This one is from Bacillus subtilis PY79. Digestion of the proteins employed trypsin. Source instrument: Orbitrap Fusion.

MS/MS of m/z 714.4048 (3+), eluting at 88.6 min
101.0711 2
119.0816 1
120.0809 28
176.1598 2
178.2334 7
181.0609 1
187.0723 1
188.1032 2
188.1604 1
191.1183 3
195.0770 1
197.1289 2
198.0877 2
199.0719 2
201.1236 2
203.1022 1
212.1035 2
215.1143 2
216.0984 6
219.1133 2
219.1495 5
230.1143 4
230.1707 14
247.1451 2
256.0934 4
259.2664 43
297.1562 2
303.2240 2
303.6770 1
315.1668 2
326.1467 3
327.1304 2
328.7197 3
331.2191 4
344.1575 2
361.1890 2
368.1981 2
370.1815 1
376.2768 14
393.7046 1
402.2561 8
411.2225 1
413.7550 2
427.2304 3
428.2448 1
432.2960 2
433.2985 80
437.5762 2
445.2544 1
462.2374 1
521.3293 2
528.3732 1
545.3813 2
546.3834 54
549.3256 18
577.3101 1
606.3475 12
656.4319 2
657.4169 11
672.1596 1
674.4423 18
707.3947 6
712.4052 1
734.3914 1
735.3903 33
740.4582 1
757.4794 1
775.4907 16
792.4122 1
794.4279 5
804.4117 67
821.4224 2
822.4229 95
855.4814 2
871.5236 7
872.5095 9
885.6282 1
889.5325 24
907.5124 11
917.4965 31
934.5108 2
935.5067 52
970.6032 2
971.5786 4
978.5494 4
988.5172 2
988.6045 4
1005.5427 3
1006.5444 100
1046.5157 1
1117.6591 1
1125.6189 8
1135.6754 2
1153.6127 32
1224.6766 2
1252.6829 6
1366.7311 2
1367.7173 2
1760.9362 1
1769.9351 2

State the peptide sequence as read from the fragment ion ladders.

Precursor (3+) at m/z 714.4048: neutral mass 2140.193 Da.

Series: y; read from: C-terminus; start: water plus a proton (19.018):
y1 376.2768: +357.2590 = K(+229.16)
y2 433.2985: +57.0217 = G
y3 546.3834: +113.0849 = L/I
y4 674.4423: +128.0589 = Q
y5 775.4907: +101.0484 = T
y6 889.5325: +114.0418 = N
y7 988.6045: +99.0720 = V
y8 1135.6754: +147.0709 = F
What is left from the last y ion to MH+: 1005.52 = a stretch that the mass alone does not identify

b series, N-terminal end first, starting from the mass of a proton (1.007):
b1 331.2191: +330.2118 = T with the terminal +229.16
b2 402.2561: +71.0370 = A
b3 549.3256: +147.0695 = F
b4 606.3475: +57.0219 = G
b5 735.3903: +129.0428 = E
b6 822.4229: +87.0326 = S
b7 935.5067: +113.0838 = L/I
b8 1006.5444: +71.0377 = A
b9 1153.6127: +147.0683 = F
b10 1252.6829: +99.0702 = V
b11 1366.7311: +114.0482 = N

Peptide match [+229.1629]-TAFGESLAFVNTQLGK[+229.1629]; calc. mass 2140.193 Da. The masses do not tell L from I, so that choice is not read from the ladders.

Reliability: almost certain
What each peak is: 1006.5444: b8, 822.4229: b6, 433.2985: y2, 804.4117: b6-H2O, 546.3834: y3, 935.5067: b7, 735.3903: b5, 1153.6127: b9, 917.4965: b7-H2O, 120.0809: imm. F, 889.5325: y6, 549.3256: b3, 674.4423: y4, 775.4907: y5, 230.1707: tag ion, 376.2768: y1, 606.3475: b4, 657.4169: y4-NH3, 907.5124: a7, 872.5095: y6-NH3, 1125.6189: a9, 402.2561: b2, 871.5236: y6-H2O, 216.0984: internal NT, 707.3947: a5, 1252.6829: b10, 794.4279: a6, 219.1495: internal FV-CO, 978.5494: a8, 331.2191: b1, 971.5786: y7-NH3, 988.6045: y7, 230.1143: internal TQ, 191.1183: internal AF-CO, 326.1467: internal NTQ-H2O, 315.1668: internal VNT, 198.0877: internal NT-H2O, 219.1133: internal AF, 1366.7311: b11, 247.1451: internal FV, 656.4319: y4-H2O, 212.1035: internal TQ-H2O, 101.0711: imm. Q, 521.3293: a3, 1135.6754: y8, 344.1575: internal NTQ, 361.1890: internal FVN, 201.1236: internal SL, 188.1032: internal NT-CO, 297.1562: internal VNT-H2O, 303.2240: a1, 528.3732: y3-H2O, 1117.6591: y8-H2O, 187.0723: internal GE, 757.4794: y5-H2O, 462.2374: internal FVNT